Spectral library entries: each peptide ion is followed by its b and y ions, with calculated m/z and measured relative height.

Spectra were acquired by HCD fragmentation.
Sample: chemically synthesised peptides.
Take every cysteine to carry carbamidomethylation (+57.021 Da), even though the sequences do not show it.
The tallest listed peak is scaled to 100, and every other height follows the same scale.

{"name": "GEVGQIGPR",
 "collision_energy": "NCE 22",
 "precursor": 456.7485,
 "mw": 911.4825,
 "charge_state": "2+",
 "MZ": [187.071, 272.172, 285.672, 286.140, 329.193, 343.161, 363.716, 428.238, 442.277, 471.220, 570.336, 584.304, 627.357, 641.325, 726.426],
 "height": [52, 9, 4, 18, 45, 5, 61, 2, 27, 6, 13, 10, 100, 3, 55],
 "annotation": ["b2", "y2", "y5(2+)", "b3", "y3", "b4", "y7(2+)", "y8(2+)", "y4", "b5", "y5", "b6", "y6", "b7", "y7"]}

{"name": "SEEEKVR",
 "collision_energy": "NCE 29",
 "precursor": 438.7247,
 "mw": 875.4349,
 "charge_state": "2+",
 "MZ": [175.119, 217.082, 274.187, 330.687, 346.124, 395.209, 402.282, 475.167, 531.325, 660.367, 789.410],
 "height": [50, 52, 14, 10, 9, 15, 24, 2, 46, 100, 7],
 "annotation": ["y1", "b2", "y2", "y5(2+)", "b3", "y6(2+)", "y3", "b4", "y4", "y5", "y6"]}

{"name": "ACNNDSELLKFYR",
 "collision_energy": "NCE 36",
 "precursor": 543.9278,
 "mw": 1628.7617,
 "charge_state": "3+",
 "MZ": [175.119, 232.075, 307.176, 338.182, 363.719, 420.261, 484.782, 485.251, 528.298, 585.811, 613.346, 642.833, 699.854, 726.430, 779.870, 839.514, 968.556, 1055.588, 1170.615, 1284.658],
 "height": [42, 34, 13, 35, 9, 11, 6, 100, 26, 15, 100, 22, 23, 85, 4, 53, 28, 38, 28, 5],
 "annotation": ["y1", "b2", "y4(2+)", "y2", "y5(2+)", "y6(2+)", "y7(2+)", "y3", "y8(2+)", "y9(2+)", "y4", "y10(2+)", "y11(2+)", "y5", "y12(2+)", "y6", "y7", "y8", "y9", "y10"]}

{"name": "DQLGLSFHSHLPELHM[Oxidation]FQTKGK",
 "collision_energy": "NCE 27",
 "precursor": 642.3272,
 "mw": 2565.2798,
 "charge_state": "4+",
 "MZ": [147.113, 204.134, 244.093, 357.177, 414.198, 496.753, 553.295, 556.956, 614.314, 618.312, 620.302, 651.665, 666.342, 666.838, 680.676, 708.404, 718.370, 722.884, 731.360, 737.377, 761.383, 775.072, 791.414, 817.758, 834.930, 855.439, 856.431, 898.442, 903.459, 976.994],
 "height": [10, 5, 74, 12, 5, 7, 12, 5, 5, 5, 7, 5, 21, 21, 26, 2, 12, 5, 14, 100, 5, 100, 7, 12, 10, 7, 5, 2, 7, 2],
 "annotation": ["y1", "y2", "b2", "b3", "b4", "y8(2+)", "y9(2+)", "y14(3+)", "b6", "b11(2+)", "b16(3+)", "y16(3+)", "y11(2+)", "b12(2+)", "y17(3+)", "y6", "y18(3+)", "y12(2+)", "b13(2+)", "y19(3+)", "b7", "y20(3+)", "y13(2+)", "y21(3+)", "y14(2+)", "y7", "b15(2+)", "b8", "y15(2+)", "y16(2+)"]}

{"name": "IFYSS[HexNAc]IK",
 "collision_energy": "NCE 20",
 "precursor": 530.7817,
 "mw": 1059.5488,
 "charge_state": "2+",
 "MZ": [147.113, 261.160, 424.223, 550.308, 637.340, 800.404, 947.472],
 "height": [2, 56, 5, 2, 12, 100, 14],
 "annotation": ["y1", "b2", "b3", "y3", "y4", "y5", "y6"]}

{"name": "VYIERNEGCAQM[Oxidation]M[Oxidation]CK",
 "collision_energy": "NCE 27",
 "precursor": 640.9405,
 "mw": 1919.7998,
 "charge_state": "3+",
 "MZ": [147.113, 263.139, 307.143, 365.140, 376.223, 400.659, 454.179, 480.674, 561.256, 601.214, 708.778, 729.273, 773.299, 800.310, 829.841, 904.452, 911.373, 960.341, 961.474, 1017.362, 1121.504, 1192.542],
 "height": [3, 25, 4, 1, 2, 3, 4, 2, 1, 7, 7, 6, 24, 10, 100, 2, 34, 3, 4, 2, 2, 1],
 "annotation": ["y1", "b2", "y2", "y5(2+)", "b3", "y6(2+)", "y3", "y7(2+)", "b9(2+)", "y4", "y11(2+)", "y5", "y12(2+)", "y6", "y13(2+)", "b7", "y14(2+)", "y7", "b8", "y8", "b9", "b10"]}

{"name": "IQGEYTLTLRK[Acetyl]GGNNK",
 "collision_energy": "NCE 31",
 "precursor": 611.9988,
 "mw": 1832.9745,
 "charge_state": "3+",
 "MZ": [147.113, 242.150, 261.156, 299.171, 432.220, 464.770, 489.242, 515.294, 571.836, 622.359, 659.347, 703.891, 768.412, 796.923, 815.448, 860.952, 928.532, 1029.580, 1142.664, 1243.712],
 "height": [3, 12, 3, 2, 1, 1, 3, 6, 7, 12, 2, 18, 6, 100, 3, 19, 3, 7, 3, 3],
 "annotation": ["y1", "b2", "y2", "b3", "y4", "y8(2+)", "y5", "y9(2+)", "y10(2+)", "y11(2+)", "y6", "y12(2+)", "y13(2+)", "y14(2+)", "y7", "y15(2+)", "y8", "y9", "y10", "y11"]}

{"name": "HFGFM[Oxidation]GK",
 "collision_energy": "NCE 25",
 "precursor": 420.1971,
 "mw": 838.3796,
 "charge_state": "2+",
 "MZ": [147.113, 204.134, 285.135, 318.634, 342.156, 351.170, 489.224, 498.238, 555.260, 636.260, 693.281, 702.328],
 "height": [9, 19, 70, 4, 5, 9, 16, 5, 80, 11, 9, 100],
 "annotation": ["y1", "y2", "b2", "b5(2+)", "b3", "y3", "b4", "y4", "y5", "b5", "b6", "y6"]}

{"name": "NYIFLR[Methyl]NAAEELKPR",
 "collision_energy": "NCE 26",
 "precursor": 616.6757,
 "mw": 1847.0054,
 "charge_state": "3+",
 "MZ": [257.179, 272.172, 278.114, 321.700, 386.222, 391.198, 400.267, 421.740, 468.259, 503.777, 513.351, 538.266, 539.296, 599.339, 603.817, 642.393, 655.881, 668.338, 729.415, 771.436, 785.957, 842.473, 867.489, 1006.547, 1027.553, 1077.584, 1206.627, 1335.669],
 "height": [3, 4, 24, 2, 3, 13, 4, 2, 1, 4, 6, 2, 2, 6, 3, 6, 11, 2, 79, 10, 100, 4, 4, 1, 1, 2, 1, 1],
 "annotation": ["y4(2+)", "y2", "b2", "y5(2+)", "y6(2+)", "b3", "y3", "y7(2+)", "b7(2+)", "b8(2+)", "y4", "b4", "b9(2+)", "y10(2+)", "b10(2+)", "y5", "y11(2+)", "b11(2+)", "y12(2+)", "y6", "y13(2+)", "y7", "y14(2+)", "b8", "y9", "b9", "b10", "b11"]}